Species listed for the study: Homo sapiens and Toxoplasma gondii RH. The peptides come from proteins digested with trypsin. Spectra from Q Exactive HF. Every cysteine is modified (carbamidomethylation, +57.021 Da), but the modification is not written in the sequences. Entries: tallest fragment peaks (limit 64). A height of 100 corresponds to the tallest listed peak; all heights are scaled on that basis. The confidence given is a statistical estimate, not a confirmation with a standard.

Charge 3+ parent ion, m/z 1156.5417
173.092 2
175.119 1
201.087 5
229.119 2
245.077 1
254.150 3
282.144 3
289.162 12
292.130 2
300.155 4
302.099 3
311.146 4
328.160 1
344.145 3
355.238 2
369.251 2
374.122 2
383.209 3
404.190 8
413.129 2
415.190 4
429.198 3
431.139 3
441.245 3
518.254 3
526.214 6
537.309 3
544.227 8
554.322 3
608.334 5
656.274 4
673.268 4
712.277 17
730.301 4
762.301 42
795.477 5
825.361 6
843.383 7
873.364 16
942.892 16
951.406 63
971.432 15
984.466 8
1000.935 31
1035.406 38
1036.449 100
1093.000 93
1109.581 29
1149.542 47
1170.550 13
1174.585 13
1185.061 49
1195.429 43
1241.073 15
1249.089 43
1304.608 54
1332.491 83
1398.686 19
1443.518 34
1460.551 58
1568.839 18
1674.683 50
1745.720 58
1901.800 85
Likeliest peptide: EAVEDEGLQQALLAVGVATIQHCGTDNEDDGGR
Certainty: 0.99
Modifications: only the fixed ones | Mass error: +3.6 ppm | Matched intensity: 88% | Backbone bonds with an ion: 23 of 32 | Source protein: Putative GCN1 (BN1205_024090, A0A0F7UX84) | Taxon: Toxoplasma gondii | Precursor neutral mass: 3466.603 Da
Ions assigned:
  173.09 a2
  175.12 y1
  201.09 b2
  229.12 internal-VE
  245.08 internal-ED
  282.14 b3-H2O
  289.16 y3
  300.16 b3
  302.10 internal-DEG
  328.16 internal-QQA
  344.15 internal-VED
  369.25 internal-ALLA
  374.12 internal-EDE
  404.19 y4
  429.20 b4
  431.14 internal-EDEG
  441.25 internal-LQQA
  526.21 b5-H2O
  544.23 b5
  673.27 b6
  712.28 b7-H2O
  762.30 y7
  825.36 b8-H2O
  843.38 b8
  873.36 y16^2
  942.89 y18-NH3^2
  951.41 y18^2
  971.43 b9
  1000.94 y19^2
  1035.41 y10
  1036.45 y20^2
  1093.00 y21^2
  1149.54 y22^2
  1185.06 y23^2
  1195.43 y11
  1249.09 y24^2
  1304.61 y25-NH3^2
  1332.49 y12
  1443.52 y13-NH3
  1460.55 y13
  1674.68 y15
  1745.72 y16
  1901.80 y18